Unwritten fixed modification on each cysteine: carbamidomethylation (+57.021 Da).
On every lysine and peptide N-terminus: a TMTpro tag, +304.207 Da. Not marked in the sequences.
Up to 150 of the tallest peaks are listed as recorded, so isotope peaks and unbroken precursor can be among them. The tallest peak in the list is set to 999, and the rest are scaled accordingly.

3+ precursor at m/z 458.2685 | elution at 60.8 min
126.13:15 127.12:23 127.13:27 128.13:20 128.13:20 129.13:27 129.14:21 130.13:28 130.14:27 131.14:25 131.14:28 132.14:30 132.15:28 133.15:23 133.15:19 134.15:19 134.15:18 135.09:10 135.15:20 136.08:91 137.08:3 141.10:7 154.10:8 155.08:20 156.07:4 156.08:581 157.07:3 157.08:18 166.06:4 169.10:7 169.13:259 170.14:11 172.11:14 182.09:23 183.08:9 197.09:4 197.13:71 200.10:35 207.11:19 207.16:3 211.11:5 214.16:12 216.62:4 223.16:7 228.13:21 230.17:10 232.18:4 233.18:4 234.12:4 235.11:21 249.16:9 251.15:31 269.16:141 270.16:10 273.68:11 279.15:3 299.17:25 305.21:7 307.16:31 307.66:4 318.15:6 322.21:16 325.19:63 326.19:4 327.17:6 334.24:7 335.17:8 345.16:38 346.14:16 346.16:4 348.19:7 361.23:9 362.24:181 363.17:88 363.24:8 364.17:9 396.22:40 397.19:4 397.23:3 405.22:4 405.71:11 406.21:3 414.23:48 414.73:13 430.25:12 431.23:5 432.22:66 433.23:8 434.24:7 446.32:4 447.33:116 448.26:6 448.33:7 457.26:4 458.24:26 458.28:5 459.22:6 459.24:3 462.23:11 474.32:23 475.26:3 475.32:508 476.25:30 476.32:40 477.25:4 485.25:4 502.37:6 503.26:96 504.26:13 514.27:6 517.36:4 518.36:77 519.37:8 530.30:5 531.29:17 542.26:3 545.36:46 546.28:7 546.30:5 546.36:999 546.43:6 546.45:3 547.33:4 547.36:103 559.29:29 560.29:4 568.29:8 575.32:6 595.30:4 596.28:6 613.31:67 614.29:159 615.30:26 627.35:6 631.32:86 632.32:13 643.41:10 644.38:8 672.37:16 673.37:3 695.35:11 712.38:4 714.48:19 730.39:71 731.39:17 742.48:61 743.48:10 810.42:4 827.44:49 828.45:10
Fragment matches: y1 +H (156.08) | y2 +L (269.16) | y3 +Y (432.22) | y3^2 (216.62) | y4 +A (503.26) | y5 +Q (631.32) | y6 +V (730.39) | y7 +P (827.44) | y7^2 (414.23) | b1 +G (362.24) | b2 +L (475.32) | b3 +A (546.36) | b4 +P (643.41) | b5 +V (742.48) | y2-H2O (251.15) | y4-H2O (485.25) | y5-NH3 (614.29) | y7-NH3 (810.42) | y7-NH3^2 (405.71) | a1 (334.24) | a2 (447.33) | a3 (518.36) | a5 (714.48) | int AP-CO (141.10) | int AP (169.10) | int PV-CO (169.13) | int QA-CO (172.11) | int PV (197.13) | int QA (200.10) | int AY-CO (207.11) | int VQ (228.13) | int AY (235.11) | int VQA (299.17) | int PVQ (325.19) | int AYL (348.19) | int QAY (363.17) | int APVQ (396.22) | int VQAY (462.23) | int QAYL (476.25) | int PVQAY (559.29) | int PVQAYL (672.37) | immonium Y (136.08) | tag ion (305.21) | tag reporter (126.13) | tag reporter (127.12) | tag reporter (127.13) | tag reporter (128.13) | tag reporter (128.13) | tag reporter (129.13) | tag reporter (129.14) | tag reporter (130.13) | tag reporter (130.14) | tag reporter (131.14) | tag reporter (131.14) | tag reporter (132.14) | tag reporter (132.15) | tag reporter (133.15) | tag reporter (133.15) | tag reporter (134.15) | tag reporter (134.15) | tag reporter (135.15) | immonium Y+i (137.08) | y1+i (157.08) | int PV-CO+i (170.14) | y2+i (270.16) | int PVQ+i (326.19) | b1+i (363.24) | int QAY+i (364.17) | int APVQ+i (397.23) | y7-NH3^2+i (406.21) | y7^2+i (414.73) | y3+i (433.23) | a2+i (448.33) | b2+i (476.32) | int QAYL+i (477.25) | y4+i (504.26) | a3+i (519.37) | int PVQAY+i (560.29) | y5-NH3+i (615.30) | y5+i (632.32) | int PVQAYL+i (673.37) | y6+i (731.39) | b5+i (743.48) | y7+i (828.45)
Proposed sequence: GLAPVQAYLH
Match probability: 99%
PTMs: only the fixed ones | Molecular formula: C58[13C]7H102N14[15N]2O16 | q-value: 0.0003 | Observed mass: 1371.784 Da | Order not shown by the fragments: none

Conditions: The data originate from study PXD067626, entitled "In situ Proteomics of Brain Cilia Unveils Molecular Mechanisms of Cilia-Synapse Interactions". Organism of origin: Mus musculus. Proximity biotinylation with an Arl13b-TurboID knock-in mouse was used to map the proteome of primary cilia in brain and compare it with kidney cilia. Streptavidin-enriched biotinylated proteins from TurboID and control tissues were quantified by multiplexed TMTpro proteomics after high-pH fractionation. Experimental condition: extract: streptavidin-enriched biotinylated proteins; fraction: fraction 7. Digestion of the proteins employed trypsin. Fragmented using HCD.